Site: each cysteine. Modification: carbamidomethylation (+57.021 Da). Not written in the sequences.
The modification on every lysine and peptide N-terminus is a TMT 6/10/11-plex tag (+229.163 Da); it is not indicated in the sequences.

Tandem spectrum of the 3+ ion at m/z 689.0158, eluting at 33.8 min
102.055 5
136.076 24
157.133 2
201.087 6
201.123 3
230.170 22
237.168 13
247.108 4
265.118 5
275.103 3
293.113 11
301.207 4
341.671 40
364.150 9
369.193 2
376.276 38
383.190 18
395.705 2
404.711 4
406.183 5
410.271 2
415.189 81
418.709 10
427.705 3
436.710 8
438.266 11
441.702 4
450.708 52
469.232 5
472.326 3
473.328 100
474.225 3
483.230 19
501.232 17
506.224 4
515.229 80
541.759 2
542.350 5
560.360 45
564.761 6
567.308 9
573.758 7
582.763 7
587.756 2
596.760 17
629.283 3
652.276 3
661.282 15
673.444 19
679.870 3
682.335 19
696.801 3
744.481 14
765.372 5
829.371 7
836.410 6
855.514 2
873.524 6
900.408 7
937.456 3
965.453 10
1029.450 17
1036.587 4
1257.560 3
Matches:
* AHEDM(+15.99)AEYEALSPK	almost certain
Elemental formula: C84[13C]8H143N19[15N]2O30S
Cleavages seen: 13 of 13
Species: Rattus norvegicus
Order not fixed by the main ion series: none
Ions assigned: 102.055 imm. E; 136.076 imm. Y; 201.087 AE internal; 201.123 LS internal; 230.170 intact tag; 237.168 y2^2+; 265.118 EY-CO internal; 275.103 EY-H2O internal; 293.113 EY internal; 301.207 b1; 341.671 b4^2+; 364.150 AEY internal; 376.276 y1; 406.183 b5-H2O^2+; 410.271 a2; 415.189 b5^2+; 438.266 b2; 441.702 b6-H2O^2+; 450.708 b6^2+; 473.328 y2; 506.224 b7-H2O^2+; 515.229 b7^2+; 542.350 y3-H2O; 560.360 y3; 567.308 b3; 587.756 b8-H2O^2+; 596.760 b8^2+; 652.276 b9-H2O^2+; 661.282 b9^2+; 673.444 y4; 682.335 b4; 696.801 b10^2+; 744.481 y5; 765.372 b5-CH4SO; 829.371 b5; 836.410 b6-CH4SO; 855.514 y6-H2O; 873.524 y6; 900.408 b6; 965.453 b7-CH4SO; 1029.450 b7; 1036.587 y7; 1257.560 b9-CH4SO

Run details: The analysed material came from Rattus norvegicus. The protease used was trypsin. Fragmentation: HCD; instrument: Q Exactive.